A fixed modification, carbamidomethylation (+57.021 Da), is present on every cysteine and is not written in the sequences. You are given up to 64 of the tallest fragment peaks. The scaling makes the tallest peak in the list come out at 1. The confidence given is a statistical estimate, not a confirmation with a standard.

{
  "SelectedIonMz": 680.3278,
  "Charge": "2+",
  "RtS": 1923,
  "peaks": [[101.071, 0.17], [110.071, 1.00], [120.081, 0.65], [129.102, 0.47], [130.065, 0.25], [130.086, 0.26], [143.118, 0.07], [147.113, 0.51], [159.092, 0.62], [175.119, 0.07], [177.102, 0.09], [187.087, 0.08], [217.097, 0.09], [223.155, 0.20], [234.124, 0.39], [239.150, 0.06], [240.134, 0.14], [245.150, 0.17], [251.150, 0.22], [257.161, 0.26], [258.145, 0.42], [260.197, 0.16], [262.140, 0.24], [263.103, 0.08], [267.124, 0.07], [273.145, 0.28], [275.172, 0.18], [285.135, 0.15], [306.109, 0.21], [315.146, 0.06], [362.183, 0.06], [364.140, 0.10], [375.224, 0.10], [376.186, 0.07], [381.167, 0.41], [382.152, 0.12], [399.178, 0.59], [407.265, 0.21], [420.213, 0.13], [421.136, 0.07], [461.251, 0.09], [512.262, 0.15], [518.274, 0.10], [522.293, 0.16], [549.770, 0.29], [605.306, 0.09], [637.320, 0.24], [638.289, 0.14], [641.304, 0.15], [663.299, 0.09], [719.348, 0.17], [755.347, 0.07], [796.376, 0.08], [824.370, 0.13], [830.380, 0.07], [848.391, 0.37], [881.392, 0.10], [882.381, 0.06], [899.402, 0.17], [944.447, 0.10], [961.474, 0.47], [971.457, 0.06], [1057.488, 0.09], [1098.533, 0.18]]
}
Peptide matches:
#1 NFHLENSGWQK, 99%
PTMs: none
Precursor error: +3.2 ppm
Intensity explained: 72%
Taxon: Homo sapiens
Order not shown by the fragments: N1-F2
Fragment annotation: 110.07: imm(H); 120.08: imm(F); 159.09: imm(W); 399.18: b3; 147.11: y1; 961.47: y8; 129.10: y1-18; 258.15: y2-17; 381.17: b3-18; 234.12: a2; 848.39: y7; 549.77: y9^2+; 130.09: y1-17; 257.16: y2-18; 251.15: internal-HL; 223.16: internal-HL-28; 275.17: y2; 1098.53: y9; 101.07: imm(Q); 719.35: y6; 899.40: b8; 285.14: internal-FH; 641.30: b5; 512.26: b4; 824.37: b7-18; 382.15: b3-17; 944.45: y8-17; 881.39: b8-18; 518.27: y4; 461.25: y3; 605.31: y5; 755.35: b6; 830.38: y7-18; 882.38: b8-17; 315.15: internal-WQ

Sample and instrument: The analysed material came from Homo sapiens. Experimental condition: clinical group: histologically normal; time: adult; material: kidney; extract: basic reversed-phase peptide fractionation; method: basic reversed-phase fractionation, LTQ Orbitrap Velos; fraction: 08. MS2 fragmentation method: HCD.